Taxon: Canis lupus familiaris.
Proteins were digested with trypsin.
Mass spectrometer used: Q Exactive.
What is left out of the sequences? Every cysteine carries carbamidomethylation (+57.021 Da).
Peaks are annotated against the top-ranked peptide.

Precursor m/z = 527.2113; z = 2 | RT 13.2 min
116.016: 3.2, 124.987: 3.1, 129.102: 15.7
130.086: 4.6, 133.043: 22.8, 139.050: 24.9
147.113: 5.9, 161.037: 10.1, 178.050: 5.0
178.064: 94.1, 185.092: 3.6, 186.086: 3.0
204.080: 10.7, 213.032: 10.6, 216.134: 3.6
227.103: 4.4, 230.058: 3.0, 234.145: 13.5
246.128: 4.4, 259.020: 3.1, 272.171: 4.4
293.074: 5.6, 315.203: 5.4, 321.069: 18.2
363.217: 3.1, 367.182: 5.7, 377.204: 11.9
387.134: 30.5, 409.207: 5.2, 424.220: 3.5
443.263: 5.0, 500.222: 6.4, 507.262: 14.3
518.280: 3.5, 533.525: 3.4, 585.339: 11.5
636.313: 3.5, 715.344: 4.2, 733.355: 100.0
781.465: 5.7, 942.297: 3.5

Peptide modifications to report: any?
Nope.

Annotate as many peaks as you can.
| m/z | ion |
|---|---|
| 147.11 | y_1 +K |
| 234.15 | y_2 +S |
| 507.26 | y_4 +CI |
| 733.36 | y_6 +PE |
| 367.18 | y_6(2+) |
| 321.07 | b_2 +CC |
| 129.10 | y_1-H2O |
| 130.09 | y_1-NH3 |
| 216.13 | y_2-H2O |
| 715.34 | y_6-H2O |
| 133.04 | a_1 |
| 293.07 | a_2 |
| 227.10 | internal-PE |
| 387.13 | internal-CPE |
| 500.22 | internal-PECI |

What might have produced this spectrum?
#1 CCPECISK, 99%

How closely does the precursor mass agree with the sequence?
The theoretical m/z is 527.2117, which gives an error of -0.8 ppm.

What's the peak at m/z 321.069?
m/z 321.069 is labelled b_2, which refers to the first 2 residues (CC), charge 1+.

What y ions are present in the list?
y1, y2, y4 and y6.